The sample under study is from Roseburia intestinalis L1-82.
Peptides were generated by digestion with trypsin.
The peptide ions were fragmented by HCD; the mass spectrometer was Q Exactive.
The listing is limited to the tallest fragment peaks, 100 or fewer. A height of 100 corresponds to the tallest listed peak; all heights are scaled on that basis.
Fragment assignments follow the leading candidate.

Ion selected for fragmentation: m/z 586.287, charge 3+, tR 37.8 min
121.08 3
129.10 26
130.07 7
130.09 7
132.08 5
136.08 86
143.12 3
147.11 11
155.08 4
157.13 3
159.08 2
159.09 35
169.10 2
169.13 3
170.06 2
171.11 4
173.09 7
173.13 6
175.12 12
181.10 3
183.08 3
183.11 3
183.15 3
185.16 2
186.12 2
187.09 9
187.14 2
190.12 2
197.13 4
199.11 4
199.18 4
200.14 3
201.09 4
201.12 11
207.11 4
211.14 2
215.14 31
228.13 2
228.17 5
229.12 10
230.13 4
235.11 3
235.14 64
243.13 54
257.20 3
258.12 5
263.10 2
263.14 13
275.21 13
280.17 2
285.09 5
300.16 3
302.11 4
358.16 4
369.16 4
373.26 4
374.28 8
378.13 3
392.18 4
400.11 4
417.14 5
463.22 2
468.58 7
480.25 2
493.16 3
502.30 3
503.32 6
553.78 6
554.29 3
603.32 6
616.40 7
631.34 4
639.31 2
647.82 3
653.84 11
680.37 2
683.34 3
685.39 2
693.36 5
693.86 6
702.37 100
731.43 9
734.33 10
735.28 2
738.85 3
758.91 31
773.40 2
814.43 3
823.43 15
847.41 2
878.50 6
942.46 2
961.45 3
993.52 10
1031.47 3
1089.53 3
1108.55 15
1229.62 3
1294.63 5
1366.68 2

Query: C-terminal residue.
K (lysine).

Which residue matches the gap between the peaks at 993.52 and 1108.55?
The gap comes to 115.03. The residue that fits is aspartate (D), residue mass 115.03.

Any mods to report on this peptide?
Nope.

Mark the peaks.
129.10: y1-H2O | 130.09: y1-NH3 | 136.08: immonium Y | 147.11: y1 | 159.09: immonium W | 235.14: a2 | 257.20: y2-H2O | 263.14: b2 | 275.21: y2 | 300.16: int(VEA) | 358.16: int(DLE) | 374.28: y3 | 378.13: int(DDF) | 392.18: b3 | 417.14: int(WDD) | 463.22: b4 | 493.16: int(DDFD) | 503.32: y4 | 616.40: y5 | 639.31: y10-NH3++ | 647.82: y10++ | 683.34: y11++ | 731.43: y6 | 738.85: y12-H2O++ | 878.50: y7 | 993.52: y8 | 1108.55: y9 | 1294.63: y10

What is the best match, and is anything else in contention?
YVEAWDDFDLEVKK (0.99)
Probably co-isolated: SAIQTALINIGNTEEGK [z=3] - 159.08: b2 | 685.39: b7 | 734.33: y7 | 847.41: y8 | 961.45: y9